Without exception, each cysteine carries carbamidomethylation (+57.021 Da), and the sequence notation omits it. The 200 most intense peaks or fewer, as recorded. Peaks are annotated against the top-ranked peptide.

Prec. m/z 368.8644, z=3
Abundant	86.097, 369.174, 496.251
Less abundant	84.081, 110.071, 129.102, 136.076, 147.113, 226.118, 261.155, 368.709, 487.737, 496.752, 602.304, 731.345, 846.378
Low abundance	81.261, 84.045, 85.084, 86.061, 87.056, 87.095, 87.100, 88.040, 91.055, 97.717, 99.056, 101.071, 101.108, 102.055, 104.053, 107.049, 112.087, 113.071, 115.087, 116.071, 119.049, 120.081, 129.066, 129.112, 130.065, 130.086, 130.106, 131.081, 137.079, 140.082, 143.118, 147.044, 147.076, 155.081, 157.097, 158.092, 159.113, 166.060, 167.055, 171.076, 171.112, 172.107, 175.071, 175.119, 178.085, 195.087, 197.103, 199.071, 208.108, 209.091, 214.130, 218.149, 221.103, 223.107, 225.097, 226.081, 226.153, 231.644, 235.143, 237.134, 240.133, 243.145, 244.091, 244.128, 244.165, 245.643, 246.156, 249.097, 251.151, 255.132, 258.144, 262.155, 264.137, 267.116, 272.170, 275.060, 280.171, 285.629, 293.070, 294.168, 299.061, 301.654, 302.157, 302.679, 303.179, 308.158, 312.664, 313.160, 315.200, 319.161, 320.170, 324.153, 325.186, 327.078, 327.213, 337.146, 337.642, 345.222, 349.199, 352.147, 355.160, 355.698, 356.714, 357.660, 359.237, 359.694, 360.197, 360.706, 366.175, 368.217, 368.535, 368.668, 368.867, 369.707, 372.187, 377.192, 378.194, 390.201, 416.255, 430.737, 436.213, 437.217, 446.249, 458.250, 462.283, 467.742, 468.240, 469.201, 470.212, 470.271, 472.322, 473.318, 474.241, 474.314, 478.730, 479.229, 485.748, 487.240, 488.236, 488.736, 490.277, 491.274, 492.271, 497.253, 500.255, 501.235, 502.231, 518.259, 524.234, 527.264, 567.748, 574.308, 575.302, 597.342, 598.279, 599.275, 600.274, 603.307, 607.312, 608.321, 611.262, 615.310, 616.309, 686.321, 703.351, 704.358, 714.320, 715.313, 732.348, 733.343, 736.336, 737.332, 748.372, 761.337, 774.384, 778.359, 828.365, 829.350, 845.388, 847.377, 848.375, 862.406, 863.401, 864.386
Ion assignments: 86.097: immonium L/I, 496.251: y8++, 129.102: y1-H2O, 84.081: immonium K-NH3, 496.752: y8++ 13C, 136.076: immonium Y, 487.737: y8-NH3++, 261.155: y2, 147.113: y1, 226.118: int. PQ, 130.086: y1-NH3, 497.253: y8++ 13C2, 377.192: int. GRY, 488.236: y8-NH3++ 13C, 84.045: immonium E-H2O, 214.130: int. GR, 244.128: y2-NH3, 102.055: immonium E, 87.100: immonium L/I 13C, 372.187: y3-H2O, 390.201: y3, 87.056: immonium N, 490.277: b4, 327.213: b3, 112.087: immonium R-NH3, 355.160: int. PQE, 85.084: immonium K-NH3 13C, 462.283: a4, 501.235: y4-NH3, 615.310: y5, 467.742: y7++, 101.108: immonium K, 137.079: immonium Y 13C, 488.736: y8-NH3++ 13C2, 487.240: y8-H2O++, 368.867: prec+++, 378.194: int. GRY 13C, 308.158: y5++, 598.279: y5-NH3, 244.091: int. EN, 226.081: int. EN-H2O, 101.071: immonium Q, 518.259: y4, 243.145: y2-H2O, 245.643: b4++, 294.168: b5++, 468.240: y7++ 13C, 131.081: y2++, 129.112: immonium R, 320.170: int. RY, 616.309: y5 13C, 469.201: int. PQEN, 761.337: y6-NH3, 143.118: a2, 171.112: b2
Candidates, best first:
- IGRYPQENK [99%]
Formula: C48H77N15O15; Theoretical neutral mass: 1103.5724 Da; Error: -0.9 ppm; Explained intensity: 54%; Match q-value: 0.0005; Taxon: Homo sapiens; Neutral mass: 1103.571 Da; Specificity: one end was not made by the enzyme

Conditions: The specimen is from Homo sapiens. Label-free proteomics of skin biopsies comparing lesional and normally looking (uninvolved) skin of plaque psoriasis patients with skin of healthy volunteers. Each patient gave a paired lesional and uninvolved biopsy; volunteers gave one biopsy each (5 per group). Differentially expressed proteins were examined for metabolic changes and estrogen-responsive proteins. Conditions of this sample: material: healthy skin; clinical group: healthy volunteer. The protein sample was treated with trypsin for digestion. Fragmentation was carried out by HCD, with Q Exactive as the instrument.